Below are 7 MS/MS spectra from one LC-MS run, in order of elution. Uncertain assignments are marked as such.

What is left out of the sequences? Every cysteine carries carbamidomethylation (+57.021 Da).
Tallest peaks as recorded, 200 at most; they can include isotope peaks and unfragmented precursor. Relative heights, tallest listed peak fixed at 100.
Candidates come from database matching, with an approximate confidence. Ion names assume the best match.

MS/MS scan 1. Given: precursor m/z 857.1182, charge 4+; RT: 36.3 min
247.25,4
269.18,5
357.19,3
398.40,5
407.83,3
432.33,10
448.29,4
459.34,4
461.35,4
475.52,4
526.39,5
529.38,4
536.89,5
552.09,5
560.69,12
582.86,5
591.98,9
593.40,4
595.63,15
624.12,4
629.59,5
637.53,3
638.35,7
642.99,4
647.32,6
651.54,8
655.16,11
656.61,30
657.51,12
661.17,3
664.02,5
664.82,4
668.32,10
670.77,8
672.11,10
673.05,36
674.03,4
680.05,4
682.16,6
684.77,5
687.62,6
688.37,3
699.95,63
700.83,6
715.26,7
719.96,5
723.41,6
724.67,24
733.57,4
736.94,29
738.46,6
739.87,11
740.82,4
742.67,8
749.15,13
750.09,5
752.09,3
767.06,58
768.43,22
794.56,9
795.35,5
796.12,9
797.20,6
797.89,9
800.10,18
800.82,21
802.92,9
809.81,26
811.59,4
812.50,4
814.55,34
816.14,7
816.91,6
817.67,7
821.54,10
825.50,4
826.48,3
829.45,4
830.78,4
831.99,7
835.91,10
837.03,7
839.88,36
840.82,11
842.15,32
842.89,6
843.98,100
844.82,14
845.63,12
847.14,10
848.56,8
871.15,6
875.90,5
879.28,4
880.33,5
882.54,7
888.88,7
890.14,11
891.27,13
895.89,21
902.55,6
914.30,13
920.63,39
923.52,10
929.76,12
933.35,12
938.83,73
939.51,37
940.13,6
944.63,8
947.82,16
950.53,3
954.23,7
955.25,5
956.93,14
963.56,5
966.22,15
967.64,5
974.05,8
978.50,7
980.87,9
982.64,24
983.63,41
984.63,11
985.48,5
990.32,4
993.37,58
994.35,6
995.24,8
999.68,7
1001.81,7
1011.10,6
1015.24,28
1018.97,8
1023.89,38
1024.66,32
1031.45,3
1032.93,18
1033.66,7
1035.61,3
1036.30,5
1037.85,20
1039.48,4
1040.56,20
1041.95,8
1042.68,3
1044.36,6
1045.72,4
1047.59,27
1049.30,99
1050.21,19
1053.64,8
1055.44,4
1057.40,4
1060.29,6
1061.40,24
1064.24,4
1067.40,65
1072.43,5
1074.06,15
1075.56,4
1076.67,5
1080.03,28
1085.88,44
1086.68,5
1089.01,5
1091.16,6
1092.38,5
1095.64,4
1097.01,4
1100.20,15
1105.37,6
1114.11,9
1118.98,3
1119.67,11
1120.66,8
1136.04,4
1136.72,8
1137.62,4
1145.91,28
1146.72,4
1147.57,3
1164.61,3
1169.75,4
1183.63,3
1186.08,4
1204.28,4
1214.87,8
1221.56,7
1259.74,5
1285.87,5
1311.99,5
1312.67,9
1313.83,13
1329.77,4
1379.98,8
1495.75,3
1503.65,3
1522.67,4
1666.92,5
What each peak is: {"269.18": "y2", "432.33": "y3", "1119.67": "y8", "673.05": "y10(2+)", "767.06": "y12(2+)", "956.93": "y15(2+)", "1049.30": "y17(2+)", "699.95": "y17(3+)", "814.55": "y20(3+)", "891.27": "y22(3+)", "1023.89": "y26(3+)", "357.19": "b3", "668.32": "b6", "1072.43": "b10", "890.14": "b16(2+)", "944.63": "b25(3+)", "947.82": "b17(2+) or y15-18(2+)", "1120.66": "y8 M+1"}
Peptide candidates: {"QVESSHSTESQEPSHQDSTPQHEEEYYNK(+8)": "99%"}

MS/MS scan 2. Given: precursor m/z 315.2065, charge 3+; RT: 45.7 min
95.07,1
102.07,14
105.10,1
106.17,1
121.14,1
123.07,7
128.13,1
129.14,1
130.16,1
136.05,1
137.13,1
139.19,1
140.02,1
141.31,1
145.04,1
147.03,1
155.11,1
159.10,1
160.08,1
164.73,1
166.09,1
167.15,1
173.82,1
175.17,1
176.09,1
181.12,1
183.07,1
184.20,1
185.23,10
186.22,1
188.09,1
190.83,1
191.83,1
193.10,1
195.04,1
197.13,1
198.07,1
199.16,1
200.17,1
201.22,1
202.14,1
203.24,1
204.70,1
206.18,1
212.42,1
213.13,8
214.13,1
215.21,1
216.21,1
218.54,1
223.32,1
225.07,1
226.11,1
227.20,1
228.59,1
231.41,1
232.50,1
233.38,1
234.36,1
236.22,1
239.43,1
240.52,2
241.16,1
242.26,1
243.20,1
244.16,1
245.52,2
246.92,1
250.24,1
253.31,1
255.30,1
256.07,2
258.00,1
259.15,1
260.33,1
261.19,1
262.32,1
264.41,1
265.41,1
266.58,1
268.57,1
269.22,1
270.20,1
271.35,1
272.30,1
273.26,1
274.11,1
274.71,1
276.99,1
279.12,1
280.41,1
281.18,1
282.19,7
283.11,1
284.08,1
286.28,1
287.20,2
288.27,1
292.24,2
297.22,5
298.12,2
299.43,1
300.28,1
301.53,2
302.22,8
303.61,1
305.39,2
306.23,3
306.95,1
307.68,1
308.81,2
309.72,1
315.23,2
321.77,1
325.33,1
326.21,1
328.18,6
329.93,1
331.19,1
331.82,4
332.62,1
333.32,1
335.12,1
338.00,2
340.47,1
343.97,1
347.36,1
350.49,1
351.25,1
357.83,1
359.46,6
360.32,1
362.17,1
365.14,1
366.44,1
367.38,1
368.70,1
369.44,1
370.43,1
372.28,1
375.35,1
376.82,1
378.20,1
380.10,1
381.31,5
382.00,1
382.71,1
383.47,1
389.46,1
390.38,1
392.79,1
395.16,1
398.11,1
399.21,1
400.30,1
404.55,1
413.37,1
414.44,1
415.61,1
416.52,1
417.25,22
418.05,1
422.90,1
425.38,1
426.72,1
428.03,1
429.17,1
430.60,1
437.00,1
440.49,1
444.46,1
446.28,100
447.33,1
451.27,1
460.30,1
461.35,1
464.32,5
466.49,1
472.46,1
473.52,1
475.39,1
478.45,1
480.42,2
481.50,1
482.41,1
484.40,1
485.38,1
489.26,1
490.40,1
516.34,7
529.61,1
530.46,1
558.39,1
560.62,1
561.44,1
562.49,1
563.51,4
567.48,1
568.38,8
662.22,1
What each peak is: {"185.23": "y1", "282.19": "y2", "381.31": "y3", "464.32": "b4", "563.51": "b5", "331.82": "b6(2+)", "446.28": "b4-18", "447.33": "b4-18 M+1"}
Peptide candidates: {"K(+8)DLVVVPR(+10)": "90%"}

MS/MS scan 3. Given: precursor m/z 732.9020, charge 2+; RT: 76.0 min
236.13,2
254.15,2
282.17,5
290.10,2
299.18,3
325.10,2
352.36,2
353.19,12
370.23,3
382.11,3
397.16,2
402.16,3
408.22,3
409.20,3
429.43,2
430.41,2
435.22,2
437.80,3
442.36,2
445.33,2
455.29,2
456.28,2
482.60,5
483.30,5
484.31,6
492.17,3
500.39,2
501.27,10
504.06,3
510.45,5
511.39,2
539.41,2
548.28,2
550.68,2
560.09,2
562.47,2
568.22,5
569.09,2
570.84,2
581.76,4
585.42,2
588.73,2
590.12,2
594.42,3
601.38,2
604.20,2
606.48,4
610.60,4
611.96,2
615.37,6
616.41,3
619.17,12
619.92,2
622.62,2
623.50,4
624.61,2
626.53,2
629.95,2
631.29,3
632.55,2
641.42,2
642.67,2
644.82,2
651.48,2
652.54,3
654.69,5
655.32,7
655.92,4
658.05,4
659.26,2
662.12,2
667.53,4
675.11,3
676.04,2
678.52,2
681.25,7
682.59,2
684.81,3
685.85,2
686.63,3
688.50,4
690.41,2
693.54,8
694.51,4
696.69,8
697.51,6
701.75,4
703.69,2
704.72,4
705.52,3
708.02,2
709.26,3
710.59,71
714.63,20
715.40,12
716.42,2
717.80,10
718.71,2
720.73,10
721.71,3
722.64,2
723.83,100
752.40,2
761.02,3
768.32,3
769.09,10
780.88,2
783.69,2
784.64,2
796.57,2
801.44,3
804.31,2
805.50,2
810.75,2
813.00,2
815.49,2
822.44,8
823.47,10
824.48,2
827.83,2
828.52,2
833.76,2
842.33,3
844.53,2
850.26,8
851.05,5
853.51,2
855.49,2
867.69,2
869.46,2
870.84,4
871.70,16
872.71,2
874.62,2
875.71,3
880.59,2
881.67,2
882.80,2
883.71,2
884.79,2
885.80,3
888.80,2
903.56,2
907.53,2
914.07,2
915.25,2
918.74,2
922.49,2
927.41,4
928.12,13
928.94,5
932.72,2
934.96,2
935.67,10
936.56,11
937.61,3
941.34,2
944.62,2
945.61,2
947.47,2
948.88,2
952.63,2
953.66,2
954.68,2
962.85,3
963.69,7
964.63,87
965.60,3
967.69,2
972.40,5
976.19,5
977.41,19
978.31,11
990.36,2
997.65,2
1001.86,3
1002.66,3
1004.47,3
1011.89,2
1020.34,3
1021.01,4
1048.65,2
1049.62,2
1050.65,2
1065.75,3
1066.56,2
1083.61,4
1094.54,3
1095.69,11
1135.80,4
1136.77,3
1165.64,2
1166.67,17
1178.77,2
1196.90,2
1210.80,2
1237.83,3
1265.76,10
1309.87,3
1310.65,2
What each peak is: {"594.42": "y5", "964.63": "y9", "1095.69": "y10", "1166.67": "y11", "1265.76": "y12", "299.18": "b3", "370.23": "b4", "501.27": "b5", "1083.61": "b11", "282.17": "b3-17", "353.19": "b4-17", "483.30": "b5-18", "484.31": "b5-17", "723.83": "precursor-18(2+)", "965.60": "y9 M+1"}
Peptide candidates: {"QAVAMPASDVIINK(+8)": "99%"}

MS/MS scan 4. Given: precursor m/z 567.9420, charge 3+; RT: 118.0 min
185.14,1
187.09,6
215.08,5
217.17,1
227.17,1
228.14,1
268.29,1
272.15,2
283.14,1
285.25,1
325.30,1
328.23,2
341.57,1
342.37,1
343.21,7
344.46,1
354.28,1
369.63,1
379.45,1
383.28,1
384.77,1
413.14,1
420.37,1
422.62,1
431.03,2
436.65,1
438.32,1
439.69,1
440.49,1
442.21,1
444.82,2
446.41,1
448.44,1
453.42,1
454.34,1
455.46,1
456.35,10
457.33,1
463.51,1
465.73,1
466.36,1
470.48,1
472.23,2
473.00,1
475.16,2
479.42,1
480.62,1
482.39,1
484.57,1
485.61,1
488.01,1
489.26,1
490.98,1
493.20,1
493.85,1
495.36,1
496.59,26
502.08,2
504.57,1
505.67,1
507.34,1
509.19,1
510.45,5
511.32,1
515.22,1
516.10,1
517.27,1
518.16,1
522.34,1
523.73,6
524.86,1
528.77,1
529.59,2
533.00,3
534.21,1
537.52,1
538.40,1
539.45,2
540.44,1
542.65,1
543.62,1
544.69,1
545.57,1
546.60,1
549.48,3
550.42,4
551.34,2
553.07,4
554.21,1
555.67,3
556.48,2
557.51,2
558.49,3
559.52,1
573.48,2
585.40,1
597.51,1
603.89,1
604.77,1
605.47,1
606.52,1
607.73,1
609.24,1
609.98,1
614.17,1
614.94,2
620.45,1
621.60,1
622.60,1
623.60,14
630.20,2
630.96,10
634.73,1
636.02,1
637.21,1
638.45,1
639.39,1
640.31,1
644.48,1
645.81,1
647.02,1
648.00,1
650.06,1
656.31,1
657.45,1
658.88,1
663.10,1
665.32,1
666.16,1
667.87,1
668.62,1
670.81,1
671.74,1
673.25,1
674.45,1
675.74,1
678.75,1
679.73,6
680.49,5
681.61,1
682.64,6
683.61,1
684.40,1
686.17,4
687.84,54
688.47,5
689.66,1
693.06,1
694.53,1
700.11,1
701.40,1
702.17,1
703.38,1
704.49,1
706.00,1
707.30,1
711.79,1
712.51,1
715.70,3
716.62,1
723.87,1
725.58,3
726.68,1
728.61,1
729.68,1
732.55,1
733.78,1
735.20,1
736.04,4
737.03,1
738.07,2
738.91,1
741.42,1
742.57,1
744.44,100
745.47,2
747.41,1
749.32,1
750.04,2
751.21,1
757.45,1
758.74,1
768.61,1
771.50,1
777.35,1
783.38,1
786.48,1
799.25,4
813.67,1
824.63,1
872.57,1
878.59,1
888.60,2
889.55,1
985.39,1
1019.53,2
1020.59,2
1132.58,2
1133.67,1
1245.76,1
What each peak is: {"630.96": "y10(2+)", "687.84": "y11(2+)", "744.44": "y12(2+)", "496.59": "y12(3+)", "215.08": "b2", "328.23": "b3", "187.09": "a2"}
Peptide candidates: {"DVINDVDYFHALDR(+10)": "99%"}

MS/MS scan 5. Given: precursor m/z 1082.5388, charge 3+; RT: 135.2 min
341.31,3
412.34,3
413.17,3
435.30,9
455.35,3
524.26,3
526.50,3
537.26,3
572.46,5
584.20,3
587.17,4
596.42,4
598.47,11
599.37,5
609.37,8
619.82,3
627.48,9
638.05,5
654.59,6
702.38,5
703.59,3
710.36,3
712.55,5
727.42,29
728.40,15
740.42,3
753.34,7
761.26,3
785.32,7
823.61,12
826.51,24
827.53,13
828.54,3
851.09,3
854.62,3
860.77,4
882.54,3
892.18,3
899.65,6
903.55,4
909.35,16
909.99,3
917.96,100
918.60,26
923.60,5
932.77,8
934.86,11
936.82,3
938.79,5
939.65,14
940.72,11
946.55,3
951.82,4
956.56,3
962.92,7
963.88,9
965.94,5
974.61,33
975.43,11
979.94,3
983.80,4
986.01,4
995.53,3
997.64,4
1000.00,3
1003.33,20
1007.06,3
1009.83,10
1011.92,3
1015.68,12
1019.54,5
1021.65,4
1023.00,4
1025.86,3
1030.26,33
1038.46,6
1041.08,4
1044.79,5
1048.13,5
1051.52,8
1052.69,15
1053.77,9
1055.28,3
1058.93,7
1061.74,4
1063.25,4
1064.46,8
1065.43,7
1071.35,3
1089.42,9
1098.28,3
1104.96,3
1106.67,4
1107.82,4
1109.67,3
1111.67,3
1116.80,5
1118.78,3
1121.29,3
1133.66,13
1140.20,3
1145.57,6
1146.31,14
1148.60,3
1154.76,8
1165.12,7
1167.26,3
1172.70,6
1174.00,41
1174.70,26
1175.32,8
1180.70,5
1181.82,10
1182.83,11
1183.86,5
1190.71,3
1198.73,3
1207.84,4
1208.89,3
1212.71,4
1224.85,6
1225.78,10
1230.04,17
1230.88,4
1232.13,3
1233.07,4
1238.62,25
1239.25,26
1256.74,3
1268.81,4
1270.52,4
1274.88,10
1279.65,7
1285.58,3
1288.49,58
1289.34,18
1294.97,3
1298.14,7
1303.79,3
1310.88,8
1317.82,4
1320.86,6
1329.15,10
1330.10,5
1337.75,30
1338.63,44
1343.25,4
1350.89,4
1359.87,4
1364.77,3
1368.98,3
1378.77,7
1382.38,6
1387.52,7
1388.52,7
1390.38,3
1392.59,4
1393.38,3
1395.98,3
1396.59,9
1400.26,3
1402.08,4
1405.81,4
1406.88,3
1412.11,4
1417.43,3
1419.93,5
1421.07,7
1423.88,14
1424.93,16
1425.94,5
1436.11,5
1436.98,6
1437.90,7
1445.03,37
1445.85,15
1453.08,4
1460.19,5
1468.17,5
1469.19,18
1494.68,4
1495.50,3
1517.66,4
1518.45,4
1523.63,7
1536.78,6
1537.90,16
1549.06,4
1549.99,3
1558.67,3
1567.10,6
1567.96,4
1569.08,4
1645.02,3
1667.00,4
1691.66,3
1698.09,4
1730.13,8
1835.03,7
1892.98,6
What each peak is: {"596.42": "y6", "710.36": "y7", "823.61": "y8", "1274.88": "y13", "1405.81": "y14", "1003.33": "y19(2+)", "1089.42": "y21(2+)", "1174.00": "y23(2+)", "1238.62": "y24(2+)", "1288.49": "y25(2+)", "1337.75": "y26(2+)", "1445.03": "y28(2+)", "1015.68": "y30(3+)", "956.56": "b10", "1406.88": "y14 M+1"}
Peptide candidates: {"NSGVDVVVEGIGDHGLEYMTGGHVINLGDVGK(+8)": "99%"}

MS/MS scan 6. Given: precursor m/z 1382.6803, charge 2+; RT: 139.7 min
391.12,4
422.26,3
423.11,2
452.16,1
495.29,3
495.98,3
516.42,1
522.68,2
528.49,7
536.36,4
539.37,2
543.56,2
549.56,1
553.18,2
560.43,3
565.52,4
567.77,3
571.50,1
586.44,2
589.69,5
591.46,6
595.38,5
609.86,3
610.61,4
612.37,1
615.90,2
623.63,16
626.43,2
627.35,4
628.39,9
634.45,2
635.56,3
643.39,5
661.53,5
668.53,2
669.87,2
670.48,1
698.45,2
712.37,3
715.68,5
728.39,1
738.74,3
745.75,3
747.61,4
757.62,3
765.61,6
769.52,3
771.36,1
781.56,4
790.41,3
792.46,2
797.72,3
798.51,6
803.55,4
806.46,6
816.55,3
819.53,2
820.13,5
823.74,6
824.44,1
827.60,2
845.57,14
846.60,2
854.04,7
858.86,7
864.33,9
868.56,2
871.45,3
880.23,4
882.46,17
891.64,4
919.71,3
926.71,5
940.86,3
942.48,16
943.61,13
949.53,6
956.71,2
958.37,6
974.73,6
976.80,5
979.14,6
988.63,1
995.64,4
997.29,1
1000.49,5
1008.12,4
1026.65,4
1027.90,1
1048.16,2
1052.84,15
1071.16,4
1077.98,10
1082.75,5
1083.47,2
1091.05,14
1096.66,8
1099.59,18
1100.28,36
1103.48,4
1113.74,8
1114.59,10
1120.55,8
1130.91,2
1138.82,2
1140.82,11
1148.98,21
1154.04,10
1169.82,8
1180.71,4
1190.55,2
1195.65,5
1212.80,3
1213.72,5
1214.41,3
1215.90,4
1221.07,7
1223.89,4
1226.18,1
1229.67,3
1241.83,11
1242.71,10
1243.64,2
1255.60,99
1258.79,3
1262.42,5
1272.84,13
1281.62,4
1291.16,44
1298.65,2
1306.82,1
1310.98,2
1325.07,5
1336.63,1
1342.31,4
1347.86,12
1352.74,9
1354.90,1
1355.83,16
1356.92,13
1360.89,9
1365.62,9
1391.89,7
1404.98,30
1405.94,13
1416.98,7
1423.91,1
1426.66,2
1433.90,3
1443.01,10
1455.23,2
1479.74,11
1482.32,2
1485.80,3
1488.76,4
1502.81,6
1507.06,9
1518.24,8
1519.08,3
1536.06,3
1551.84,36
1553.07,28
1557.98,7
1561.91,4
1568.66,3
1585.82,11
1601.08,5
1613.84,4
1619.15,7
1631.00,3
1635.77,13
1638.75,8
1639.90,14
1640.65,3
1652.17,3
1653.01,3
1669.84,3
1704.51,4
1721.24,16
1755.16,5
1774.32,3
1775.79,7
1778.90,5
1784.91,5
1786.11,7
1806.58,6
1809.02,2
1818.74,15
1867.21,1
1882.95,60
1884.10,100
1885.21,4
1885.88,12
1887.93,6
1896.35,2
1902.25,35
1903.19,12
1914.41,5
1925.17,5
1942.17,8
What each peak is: {"495.29": "y4", "1113.74": "y9", "1355.83": "y11", "1551.84": "y13", "1638.75": "y14", "1882.95": "y16", "1099.59": "y19(2+)", "1148.98": "y20(2+)", "882.46": "b9", "1213.72": "b12", "864.33": "b9-18", "1195.65": "b12-18", "1356.92": "y11 M+1"}
Peptide candidates: {"LAAPDVPSMPFSPVLENEIMMNPEK(+8)": "80%"}

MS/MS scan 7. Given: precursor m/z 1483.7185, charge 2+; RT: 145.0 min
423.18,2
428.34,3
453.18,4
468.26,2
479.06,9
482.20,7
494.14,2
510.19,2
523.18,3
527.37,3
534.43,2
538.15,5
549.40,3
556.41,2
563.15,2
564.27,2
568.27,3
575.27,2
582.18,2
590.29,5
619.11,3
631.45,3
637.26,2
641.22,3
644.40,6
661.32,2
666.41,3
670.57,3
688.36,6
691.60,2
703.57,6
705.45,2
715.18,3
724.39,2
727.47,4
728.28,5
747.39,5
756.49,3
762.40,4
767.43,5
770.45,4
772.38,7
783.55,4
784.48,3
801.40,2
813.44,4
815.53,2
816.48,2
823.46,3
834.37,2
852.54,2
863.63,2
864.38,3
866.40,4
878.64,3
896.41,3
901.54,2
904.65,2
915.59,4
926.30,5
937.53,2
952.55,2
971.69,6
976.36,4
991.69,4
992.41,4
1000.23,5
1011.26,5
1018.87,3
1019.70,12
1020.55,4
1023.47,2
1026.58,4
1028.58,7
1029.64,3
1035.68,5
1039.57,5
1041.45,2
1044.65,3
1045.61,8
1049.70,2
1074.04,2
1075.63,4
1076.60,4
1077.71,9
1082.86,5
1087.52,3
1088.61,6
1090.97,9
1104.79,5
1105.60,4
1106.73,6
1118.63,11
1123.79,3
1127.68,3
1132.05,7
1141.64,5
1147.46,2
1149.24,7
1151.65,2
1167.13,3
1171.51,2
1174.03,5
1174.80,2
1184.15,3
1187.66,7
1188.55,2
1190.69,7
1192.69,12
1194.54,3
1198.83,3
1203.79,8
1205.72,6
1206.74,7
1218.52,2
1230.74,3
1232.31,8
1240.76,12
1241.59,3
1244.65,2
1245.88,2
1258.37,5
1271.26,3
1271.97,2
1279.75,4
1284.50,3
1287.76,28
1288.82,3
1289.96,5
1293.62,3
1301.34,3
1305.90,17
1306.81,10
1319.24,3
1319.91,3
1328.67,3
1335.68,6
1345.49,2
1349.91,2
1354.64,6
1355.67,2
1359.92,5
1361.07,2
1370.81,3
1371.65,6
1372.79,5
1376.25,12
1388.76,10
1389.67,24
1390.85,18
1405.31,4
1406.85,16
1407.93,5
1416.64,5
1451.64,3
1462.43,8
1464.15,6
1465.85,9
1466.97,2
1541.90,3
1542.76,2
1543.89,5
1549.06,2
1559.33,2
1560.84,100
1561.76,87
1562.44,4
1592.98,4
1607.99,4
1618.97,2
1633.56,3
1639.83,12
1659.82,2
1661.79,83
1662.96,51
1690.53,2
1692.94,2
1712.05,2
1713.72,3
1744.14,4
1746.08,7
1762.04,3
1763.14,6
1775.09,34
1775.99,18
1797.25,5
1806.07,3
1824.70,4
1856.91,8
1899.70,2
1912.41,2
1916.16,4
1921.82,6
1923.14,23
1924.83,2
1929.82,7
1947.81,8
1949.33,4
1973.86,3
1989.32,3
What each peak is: {"527.37": "y5", "727.47": "y7", "1019.70": "y9", "1118.63": "y10", "1205.72": "y11", "1560.84": "y14", "1661.79": "y15", "1775.09": "y16", "1240.76": "y22(2+)", "801.40": "b8", "1045.61": "b10", "1192.69": "b11", "1305.90": "b12", "1406.85": "b13", "1762.04": "b16", "783.55": "b8-18", "1028.58": "b10-17", "1287.76": "b12-18", "1388.76": "b13-18", "1389.67": "b13-17", "1020.55": "y9 M+1", "1029.64": "b10-17 M+1", "1306.81": "b12 M+1", "1390.85": "b13-17 M+1", "1407.93": "b13 M+1", "1561.76": "y14 M+1", "1662.96": "y15 M+1", "1775.99": "y16 M+1"}
Peptide candidates: {"SENGVISNPFFLTPEESVYEAEALMGK(+8)": "90%"}

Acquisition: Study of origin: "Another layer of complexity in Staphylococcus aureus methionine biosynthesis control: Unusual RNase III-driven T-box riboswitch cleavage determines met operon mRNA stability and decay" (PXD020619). The sample is from Staphylococcus aureus subsp. aureus str. Newman. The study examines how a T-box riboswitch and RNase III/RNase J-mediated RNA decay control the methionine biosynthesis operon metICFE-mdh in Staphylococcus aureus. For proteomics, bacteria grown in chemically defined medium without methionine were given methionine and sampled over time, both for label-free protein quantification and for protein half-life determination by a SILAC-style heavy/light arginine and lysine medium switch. Digested with trypsin. The spectra were recorded with CID fragmentation. Expect fragment mass errors of up to 0.5 m/z.